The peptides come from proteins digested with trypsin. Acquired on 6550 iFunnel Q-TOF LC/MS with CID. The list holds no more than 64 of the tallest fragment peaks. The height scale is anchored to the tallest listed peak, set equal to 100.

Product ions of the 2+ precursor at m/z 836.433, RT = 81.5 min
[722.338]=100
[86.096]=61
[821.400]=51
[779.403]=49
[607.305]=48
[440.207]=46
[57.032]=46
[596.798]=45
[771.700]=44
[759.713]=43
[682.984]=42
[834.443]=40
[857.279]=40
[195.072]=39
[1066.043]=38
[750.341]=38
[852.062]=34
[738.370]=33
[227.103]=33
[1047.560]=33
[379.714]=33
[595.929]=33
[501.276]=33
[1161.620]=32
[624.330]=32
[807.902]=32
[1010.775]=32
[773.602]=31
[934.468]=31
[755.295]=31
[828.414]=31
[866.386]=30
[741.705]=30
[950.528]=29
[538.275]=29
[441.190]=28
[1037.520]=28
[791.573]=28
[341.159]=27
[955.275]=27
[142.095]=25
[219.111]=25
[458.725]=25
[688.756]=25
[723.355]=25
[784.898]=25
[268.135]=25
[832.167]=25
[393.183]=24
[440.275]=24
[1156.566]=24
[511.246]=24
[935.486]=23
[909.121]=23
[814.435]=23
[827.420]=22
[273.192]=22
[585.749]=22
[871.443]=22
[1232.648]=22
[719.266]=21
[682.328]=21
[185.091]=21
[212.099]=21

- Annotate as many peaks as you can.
  607.305: y5
722.338: y6 +D
821.400: y7 +V
934.468: y8 +L
1047.560: y9 +L
1161.620: y10 +N
1232.648: y11 +A
779.403: y14^2+ +PDL
212.099: b2 +NP
440.207: b4 +DL
511.246: b5 +A
738.370: b7 +NL
950.528: b9 +LV
195.072: b2-NH3
834.443: b8-NH3
827.420: p-H2O^2+
624.330: internal PDLANL
86.096: imm(L/I)

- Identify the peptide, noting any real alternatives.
  NPDLANLLVDPEFSK (near certain)